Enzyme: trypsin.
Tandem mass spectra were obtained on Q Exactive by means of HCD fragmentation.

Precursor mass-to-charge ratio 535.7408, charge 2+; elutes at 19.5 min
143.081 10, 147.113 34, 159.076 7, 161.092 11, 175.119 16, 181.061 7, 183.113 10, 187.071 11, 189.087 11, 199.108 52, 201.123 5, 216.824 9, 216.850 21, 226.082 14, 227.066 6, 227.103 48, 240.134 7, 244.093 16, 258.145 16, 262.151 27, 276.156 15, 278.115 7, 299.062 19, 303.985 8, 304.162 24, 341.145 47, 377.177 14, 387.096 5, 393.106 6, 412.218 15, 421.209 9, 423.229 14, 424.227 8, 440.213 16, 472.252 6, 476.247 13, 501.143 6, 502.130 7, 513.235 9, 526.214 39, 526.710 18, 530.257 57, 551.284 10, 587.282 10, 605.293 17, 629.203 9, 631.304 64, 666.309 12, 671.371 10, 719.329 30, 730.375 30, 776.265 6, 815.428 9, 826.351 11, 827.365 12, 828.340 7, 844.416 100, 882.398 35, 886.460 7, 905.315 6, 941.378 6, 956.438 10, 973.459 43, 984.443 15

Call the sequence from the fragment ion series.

Charge 2+ and m/z 535.7408 put the neutral mass of the precursor at 1069.467 Da.

y series, C-terminal residue first, counted from water plus a proton (19.018):
y1 175.119: +156.101 = R
y2 262.151: +87.032 = S
y3 377.177: +115.026 = D
y4 476.247: +99.070 = V
y5 605.293: +129.046 = E
y6 719.329: +114.036 = N
y7 882.398: +163.069 = Y
Remainder from the last y ion to MH+: 188.08 = perhaps G + M, or S + T (order unknown)

Combined: {188.08}YNEVDSR. These steps give only the mass of each gap.

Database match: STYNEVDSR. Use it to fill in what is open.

188.08 = ST (calculated 188.080)
Calculated mass 1069.468 Da; observed 1069.467 Da.

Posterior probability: 99%
Assigned peaks: 175.119 y1, 262.151 y2, 377.177 y3, 476.247 y4, 605.293 y5, 719.329 y6, 882.398 y7, 189.087 b2, 587.282 y5-H2O, 161.092 a2